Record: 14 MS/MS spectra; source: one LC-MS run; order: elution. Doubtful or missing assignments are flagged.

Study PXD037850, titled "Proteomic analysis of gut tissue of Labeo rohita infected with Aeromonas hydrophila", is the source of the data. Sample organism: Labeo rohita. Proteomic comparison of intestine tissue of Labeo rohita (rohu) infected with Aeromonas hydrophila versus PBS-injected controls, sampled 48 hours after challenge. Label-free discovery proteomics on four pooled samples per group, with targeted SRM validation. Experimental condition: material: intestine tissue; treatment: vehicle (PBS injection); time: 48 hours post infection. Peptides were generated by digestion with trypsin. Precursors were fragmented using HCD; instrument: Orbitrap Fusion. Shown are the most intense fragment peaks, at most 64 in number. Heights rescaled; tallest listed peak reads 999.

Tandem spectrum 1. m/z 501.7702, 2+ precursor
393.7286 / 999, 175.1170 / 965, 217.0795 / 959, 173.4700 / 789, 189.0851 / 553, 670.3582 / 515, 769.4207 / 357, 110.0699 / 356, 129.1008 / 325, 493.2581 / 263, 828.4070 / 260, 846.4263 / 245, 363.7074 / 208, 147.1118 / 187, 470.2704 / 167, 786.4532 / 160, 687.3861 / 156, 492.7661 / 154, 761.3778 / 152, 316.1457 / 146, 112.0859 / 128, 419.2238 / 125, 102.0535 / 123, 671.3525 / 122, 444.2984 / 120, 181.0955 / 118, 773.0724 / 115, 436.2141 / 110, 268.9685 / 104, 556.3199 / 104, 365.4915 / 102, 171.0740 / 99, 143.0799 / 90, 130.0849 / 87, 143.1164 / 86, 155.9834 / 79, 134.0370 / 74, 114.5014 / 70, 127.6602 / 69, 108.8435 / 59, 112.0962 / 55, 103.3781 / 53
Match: SEVNELRR [40%]; alternatively anything else [60%]
Fragment annotation: 102.0535 -> immonium E | 112.0859 -> immonium R-NH3 | 175.1170 -> y1+ | 189.0851 -> a2+ | 217.0795 -> b2+ | 316.1457 -> b3+ | 393.7286 -> y6++ | 444.2984 -> y3+ | 492.7661 -> parent-H2O++ | 493.2581 -> parent-NH3++ | 556.3199 -> y4-NH3+ | 670.3582 -> y5-NH3+ | 687.3861 -> y5+ | 769.4207 -> y6-NH3+ | 786.4532 -> y6+ | 828.4070 -> b7+

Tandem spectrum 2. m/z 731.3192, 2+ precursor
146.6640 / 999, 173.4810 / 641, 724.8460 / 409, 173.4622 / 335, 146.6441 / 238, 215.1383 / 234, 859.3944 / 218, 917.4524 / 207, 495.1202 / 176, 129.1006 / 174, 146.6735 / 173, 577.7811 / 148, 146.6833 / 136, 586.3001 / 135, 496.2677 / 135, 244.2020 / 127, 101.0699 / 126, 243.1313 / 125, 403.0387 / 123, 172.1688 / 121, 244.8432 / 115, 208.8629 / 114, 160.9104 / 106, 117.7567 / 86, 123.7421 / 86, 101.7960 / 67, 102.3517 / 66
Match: unknown

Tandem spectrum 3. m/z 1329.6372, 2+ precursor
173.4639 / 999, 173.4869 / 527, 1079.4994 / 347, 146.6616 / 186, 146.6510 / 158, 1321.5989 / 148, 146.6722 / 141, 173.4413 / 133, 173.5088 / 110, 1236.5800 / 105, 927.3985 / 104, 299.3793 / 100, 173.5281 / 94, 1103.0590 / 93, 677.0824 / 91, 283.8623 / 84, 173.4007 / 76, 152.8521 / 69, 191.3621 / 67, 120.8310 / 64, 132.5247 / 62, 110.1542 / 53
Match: unidentified

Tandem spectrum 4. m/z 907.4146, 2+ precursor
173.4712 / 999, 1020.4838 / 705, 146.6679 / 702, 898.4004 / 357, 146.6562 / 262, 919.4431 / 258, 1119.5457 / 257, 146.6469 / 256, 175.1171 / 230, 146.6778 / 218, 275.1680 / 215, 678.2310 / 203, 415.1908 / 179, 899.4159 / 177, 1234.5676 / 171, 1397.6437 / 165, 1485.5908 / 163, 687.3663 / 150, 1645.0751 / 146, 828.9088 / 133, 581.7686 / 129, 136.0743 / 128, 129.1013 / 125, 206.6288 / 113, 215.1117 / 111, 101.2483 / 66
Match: QNSSYDVTSDTDGVVAR [90%]
Theoretical neutral mass: 1812.8126 Da; Precursor mass error: +1.1 ppm
Fragment annotation: 136.0743 -> immonium Y | 175.1171 -> y1+ | 215.1117 -> a2+ | 678.2310 -> b6-NH3+ | 898.4004 -> parent-H2O++ | 919.4431 -> y9+ | 1020.4838 -> y10+ | 1119.5457 -> y11+ | 1234.5676 -> y12+ | 1397.6437 -> y13+

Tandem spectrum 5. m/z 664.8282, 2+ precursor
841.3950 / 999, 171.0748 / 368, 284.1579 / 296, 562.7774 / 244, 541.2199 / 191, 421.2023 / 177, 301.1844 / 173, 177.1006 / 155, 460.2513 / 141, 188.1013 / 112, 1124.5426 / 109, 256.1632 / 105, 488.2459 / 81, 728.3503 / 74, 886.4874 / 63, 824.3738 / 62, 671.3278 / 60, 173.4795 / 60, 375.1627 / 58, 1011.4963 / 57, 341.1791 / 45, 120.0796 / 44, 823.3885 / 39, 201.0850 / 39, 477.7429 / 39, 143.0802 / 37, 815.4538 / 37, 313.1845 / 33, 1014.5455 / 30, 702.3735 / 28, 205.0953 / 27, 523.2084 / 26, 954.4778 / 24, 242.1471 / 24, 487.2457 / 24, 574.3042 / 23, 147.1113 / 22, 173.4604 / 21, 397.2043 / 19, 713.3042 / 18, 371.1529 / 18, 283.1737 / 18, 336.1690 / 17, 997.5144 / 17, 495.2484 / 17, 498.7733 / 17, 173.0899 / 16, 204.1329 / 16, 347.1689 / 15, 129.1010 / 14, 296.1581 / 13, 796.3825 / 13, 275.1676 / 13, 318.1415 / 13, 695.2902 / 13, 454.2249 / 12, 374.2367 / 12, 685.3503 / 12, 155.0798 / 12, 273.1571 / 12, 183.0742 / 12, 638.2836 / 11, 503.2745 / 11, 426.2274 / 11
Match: none found

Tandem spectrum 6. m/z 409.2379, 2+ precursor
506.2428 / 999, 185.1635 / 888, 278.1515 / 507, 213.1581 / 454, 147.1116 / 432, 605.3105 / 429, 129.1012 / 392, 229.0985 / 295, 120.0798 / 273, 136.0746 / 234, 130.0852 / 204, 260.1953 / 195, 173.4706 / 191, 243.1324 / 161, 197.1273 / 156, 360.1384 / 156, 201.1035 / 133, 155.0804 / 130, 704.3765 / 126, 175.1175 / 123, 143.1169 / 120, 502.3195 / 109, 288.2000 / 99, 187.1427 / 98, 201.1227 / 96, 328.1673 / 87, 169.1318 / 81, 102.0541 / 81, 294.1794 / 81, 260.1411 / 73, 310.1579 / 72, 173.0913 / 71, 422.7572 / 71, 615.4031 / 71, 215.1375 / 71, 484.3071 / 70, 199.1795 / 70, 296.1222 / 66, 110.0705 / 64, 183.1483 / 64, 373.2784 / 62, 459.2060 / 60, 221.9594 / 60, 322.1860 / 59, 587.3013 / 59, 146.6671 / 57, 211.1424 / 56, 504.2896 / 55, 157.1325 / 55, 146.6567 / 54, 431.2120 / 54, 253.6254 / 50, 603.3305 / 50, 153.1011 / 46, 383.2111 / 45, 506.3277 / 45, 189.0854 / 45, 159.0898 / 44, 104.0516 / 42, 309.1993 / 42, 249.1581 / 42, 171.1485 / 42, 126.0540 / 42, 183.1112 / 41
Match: IVVPMMK [85%]; alternatively anything else [15%]
Theoretical neutral mass: 816.4602 Da; Precursor mass error: +1.3 ppm; From protein: Peripherin (ROHU_029982, A0A498M1K6); Location: 390-396
Fragment annotation: 104.0516 -> immonium M | 129.1012 -> y1-H2O+ | 130.0852 -> y1-NH3+ | 147.1116 -> y1+ | 169.1318 -> internal VP-CO | 185.1635 -> a2+ | 197.1273 -> internal VP | 201.1035 -> internal PM-CO | 213.1581 -> b2+ | 229.0985 -> internal PM | 253.6254 -> y4++ | 260.1411 -> y2-H2O+ | 278.1515 -> y2+ | 328.1673 -> internal VPM | 360.1384 -> internal PMM | 459.2060 -> internal VPMM | 506.2428 -> y4+ | 605.3105 -> y5+ | 704.3765 -> y6+

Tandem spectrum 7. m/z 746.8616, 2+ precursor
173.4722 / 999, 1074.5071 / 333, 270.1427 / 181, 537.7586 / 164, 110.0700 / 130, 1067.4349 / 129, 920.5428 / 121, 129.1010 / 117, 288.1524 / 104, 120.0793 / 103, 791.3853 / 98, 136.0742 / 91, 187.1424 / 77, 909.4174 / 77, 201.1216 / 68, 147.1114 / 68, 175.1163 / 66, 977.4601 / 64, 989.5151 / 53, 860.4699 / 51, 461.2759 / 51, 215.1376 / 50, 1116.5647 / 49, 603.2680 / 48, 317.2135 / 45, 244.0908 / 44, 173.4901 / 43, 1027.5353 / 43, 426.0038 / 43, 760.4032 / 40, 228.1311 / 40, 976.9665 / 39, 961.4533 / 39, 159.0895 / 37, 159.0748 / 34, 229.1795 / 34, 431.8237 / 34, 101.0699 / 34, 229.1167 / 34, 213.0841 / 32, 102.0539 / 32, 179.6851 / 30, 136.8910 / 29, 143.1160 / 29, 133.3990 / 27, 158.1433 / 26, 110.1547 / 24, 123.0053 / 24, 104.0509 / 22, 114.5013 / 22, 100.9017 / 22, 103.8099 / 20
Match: SSLMPWSDQSGGLK [95%]
Theoretical neutral mass: 1491.7028 Da; Precursor mass error: +3.9 ppm; From protein: Butyrophilin subfamily 1 member A1 (H4Q32_002077, A0ABQ8MJM3); Location: 400-413
Fragment annotation: 101.0699 -> immonium Q | 104.0509 -> immonium M | 129.1010 -> y1-H2O+ | 147.1114 -> y1+ | 159.0895 -> immonium W | 228.1311 -> internal GGL | 270.1427 -> b3-H2O+ | 288.1524 -> b3+ | 317.2135 -> y3+ | 537.7586 -> y10++ | 791.3853 -> y8+ | 977.4601 -> y9+ | 1074.5071 -> y10+

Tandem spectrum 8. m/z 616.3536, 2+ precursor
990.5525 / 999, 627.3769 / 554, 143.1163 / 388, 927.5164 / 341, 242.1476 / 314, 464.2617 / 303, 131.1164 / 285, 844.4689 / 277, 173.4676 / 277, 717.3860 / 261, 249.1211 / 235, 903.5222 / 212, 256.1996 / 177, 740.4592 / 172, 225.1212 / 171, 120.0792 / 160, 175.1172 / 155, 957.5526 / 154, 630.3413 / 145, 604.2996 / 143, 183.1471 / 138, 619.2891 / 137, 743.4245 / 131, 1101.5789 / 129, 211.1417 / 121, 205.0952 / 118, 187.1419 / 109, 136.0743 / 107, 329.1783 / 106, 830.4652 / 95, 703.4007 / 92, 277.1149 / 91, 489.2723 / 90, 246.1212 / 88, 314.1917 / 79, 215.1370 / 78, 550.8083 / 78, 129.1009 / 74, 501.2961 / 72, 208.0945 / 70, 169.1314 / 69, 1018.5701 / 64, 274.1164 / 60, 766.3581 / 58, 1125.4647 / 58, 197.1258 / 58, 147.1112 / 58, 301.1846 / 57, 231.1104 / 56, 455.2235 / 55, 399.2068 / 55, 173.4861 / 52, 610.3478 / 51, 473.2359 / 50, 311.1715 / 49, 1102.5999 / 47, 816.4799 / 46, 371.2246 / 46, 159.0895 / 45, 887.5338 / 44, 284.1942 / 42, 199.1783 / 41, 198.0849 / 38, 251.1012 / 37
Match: LQSYLPEIIR [80%]; alternatively anything else [20%]
Fragment annotation: 136.0743 -> immonium Y | 175.1172 -> y1+ | 225.1212 -> b2-NH3+ | 242.1476 -> b2+ | 301.1846 -> a3+ | 311.1715 -> b3-H2O+ | 314.1917 -> y5++ | 329.1783 -> b3+ | 550.8083 -> y9-H2O++ | 610.3478 -> y5-NH3+ | 627.3769 -> y5+ | 740.4592 -> y6+ | 903.5222 -> y7+ | 990.5525 -> y8+ | 1101.5789 -> y9-NH3+

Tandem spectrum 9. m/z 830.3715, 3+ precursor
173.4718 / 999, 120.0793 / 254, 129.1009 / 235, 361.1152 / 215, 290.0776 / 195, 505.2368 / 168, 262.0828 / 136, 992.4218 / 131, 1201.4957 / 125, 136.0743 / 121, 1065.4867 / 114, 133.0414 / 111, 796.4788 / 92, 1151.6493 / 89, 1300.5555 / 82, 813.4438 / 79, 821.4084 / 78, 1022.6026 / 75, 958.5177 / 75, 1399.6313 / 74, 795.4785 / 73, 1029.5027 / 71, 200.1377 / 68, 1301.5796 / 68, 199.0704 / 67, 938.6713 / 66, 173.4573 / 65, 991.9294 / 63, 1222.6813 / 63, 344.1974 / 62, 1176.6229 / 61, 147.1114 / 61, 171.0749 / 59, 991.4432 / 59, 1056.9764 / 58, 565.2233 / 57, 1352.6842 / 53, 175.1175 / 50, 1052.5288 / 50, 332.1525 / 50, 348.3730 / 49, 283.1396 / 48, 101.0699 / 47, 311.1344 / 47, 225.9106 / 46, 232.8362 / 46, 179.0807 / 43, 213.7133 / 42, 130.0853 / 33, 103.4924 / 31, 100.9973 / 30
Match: unassigned

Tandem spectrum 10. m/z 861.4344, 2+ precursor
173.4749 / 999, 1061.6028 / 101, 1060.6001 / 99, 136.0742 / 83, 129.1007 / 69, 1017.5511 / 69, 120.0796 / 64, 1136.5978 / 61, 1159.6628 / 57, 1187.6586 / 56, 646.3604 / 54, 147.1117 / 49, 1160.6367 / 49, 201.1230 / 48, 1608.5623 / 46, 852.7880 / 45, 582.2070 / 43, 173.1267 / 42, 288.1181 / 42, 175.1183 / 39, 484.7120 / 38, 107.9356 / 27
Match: unassigned

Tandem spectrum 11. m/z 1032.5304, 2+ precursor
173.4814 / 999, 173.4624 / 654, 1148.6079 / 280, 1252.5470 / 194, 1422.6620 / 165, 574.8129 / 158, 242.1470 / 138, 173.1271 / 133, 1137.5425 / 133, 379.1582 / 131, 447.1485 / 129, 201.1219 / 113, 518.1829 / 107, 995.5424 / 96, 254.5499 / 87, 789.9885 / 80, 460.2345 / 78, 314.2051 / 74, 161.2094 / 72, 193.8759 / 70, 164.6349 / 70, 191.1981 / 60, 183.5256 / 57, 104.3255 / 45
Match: SILQSLGLDSTC[+57.0215]DDSIIVK [60%]; alternatively anything else [40%]
Fragment annotation: 173.1271 -> a2+ | 201.1219 -> b2+ | 314.2051 -> b3+ | 1137.5425 -> y10+ | 1422.6620 -> y13+

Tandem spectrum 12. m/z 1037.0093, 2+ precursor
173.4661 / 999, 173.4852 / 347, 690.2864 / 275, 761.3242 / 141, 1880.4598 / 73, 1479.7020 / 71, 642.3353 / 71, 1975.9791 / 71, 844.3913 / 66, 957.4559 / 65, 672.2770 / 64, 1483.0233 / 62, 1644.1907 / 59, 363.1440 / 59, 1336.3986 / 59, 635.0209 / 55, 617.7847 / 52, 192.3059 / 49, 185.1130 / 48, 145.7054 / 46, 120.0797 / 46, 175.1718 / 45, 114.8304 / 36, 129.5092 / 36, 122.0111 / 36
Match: LIDATQWELLEAPTEQTD [90%]
Theoretical neutral mass: 2071.9950 Da; Precursor mass error: +4.4 ppm
Fragment annotation: 363.1440 -> y3+ | 642.3353 -> b6+ | 672.2770 -> y6-H2O+ | 690.2864 -> y6+ | 761.3242 -> y7+ | 957.4559 -> b8+

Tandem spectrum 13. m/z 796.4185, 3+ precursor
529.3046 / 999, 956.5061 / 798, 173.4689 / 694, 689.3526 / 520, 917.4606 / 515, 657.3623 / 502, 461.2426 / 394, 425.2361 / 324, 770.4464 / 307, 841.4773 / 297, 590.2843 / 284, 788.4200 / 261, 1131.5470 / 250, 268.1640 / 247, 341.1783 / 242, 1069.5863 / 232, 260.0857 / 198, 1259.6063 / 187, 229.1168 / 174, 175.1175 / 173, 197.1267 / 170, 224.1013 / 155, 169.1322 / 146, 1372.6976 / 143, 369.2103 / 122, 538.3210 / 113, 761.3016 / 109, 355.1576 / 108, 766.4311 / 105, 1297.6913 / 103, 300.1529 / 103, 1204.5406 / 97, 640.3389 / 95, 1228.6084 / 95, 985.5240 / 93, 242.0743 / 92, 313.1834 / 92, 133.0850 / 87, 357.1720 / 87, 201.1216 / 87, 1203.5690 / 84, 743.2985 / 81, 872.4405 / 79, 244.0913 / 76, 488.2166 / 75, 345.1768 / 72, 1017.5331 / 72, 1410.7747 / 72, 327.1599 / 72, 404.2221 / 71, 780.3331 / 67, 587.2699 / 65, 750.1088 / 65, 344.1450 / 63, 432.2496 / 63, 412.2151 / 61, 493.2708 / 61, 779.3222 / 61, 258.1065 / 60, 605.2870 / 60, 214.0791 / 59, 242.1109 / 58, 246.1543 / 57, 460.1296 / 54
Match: unidentified

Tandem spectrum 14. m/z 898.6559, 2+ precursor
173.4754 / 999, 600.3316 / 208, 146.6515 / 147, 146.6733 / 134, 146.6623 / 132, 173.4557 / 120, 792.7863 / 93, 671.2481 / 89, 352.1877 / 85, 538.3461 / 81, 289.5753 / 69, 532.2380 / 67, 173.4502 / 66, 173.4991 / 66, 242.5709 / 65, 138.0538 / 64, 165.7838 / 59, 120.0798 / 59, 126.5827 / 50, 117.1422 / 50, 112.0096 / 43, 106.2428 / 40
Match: no confident match